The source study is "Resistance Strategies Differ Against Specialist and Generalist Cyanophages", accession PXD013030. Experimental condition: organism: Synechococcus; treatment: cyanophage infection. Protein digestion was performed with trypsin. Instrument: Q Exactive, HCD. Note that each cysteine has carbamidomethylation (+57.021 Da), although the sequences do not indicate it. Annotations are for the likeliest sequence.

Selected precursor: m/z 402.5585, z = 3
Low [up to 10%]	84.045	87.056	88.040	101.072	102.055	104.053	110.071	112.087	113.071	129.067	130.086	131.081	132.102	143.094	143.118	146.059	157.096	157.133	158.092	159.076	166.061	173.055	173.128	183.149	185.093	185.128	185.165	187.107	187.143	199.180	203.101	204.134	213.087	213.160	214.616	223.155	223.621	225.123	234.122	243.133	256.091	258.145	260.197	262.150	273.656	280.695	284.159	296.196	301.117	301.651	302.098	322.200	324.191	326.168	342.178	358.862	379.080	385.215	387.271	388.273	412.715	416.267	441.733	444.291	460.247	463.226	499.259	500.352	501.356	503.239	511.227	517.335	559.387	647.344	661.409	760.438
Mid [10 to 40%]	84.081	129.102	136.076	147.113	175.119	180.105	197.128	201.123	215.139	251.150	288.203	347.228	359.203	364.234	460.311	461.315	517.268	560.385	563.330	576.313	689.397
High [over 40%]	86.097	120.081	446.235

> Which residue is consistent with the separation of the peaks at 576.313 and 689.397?
The match is leucine or isoleucine (L/I): gap 113.084, residue mass 113.084.

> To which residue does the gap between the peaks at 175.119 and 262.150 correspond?
Difference 87.031, in line with serine (S) (residue mass 87.032).

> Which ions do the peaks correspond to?
| m/z | ion |
|---|---|
| 175.119 | y1 +R |
| 262.150 | y2 +S |
| 359.203 | y3 +P |
| 180.105 | y3(2+) |
| 446.235 | y4 +S |
| 223.621 | y4(2+) |
| 517.268 | y5 +A |
| 251.150 | b2 +IH |
| 364.234 | b3 +L |
| 576.313 | b5 +PD |
| 689.397 | b6 +L |
| 760.438 | b7 +A |
| 158.092 | y1-NH3 |
| 342.178 | y3-NH3 |
| 214.616 | y4-H2O(2+) |
| 499.259 | y5-H2O |
| 412.715 | y8-H2O(2+) |
| 223.155 | a2 |
| 131.081 | int. AS-CO |
| 157.096 | int. SP-CO |
| 157.133 | int. LA-CO |
| 159.076 | int. AS |
| 185.093 | int. SP |
| 185.128 | int. LA |
| 213.087 | int. PD |
| 326.168 | int. LPD |
| 463.226 | int. HLPD |
| 86.097 | imm L/I |
| 88.040 | imm D |
| 110.071 | imm H |
| 112.087 | imm R-NH3 |

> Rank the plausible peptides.
IHLPDLASPSR (prob. 99%)

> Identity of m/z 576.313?
The signal at m/z 576.313 corresponds to b5, namely the first 5 residues (IHLPD), charge 1+.

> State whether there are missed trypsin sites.
None.

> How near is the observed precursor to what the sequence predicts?
Theoretical m/z = 402.5594, thus error = -2.3 ppm.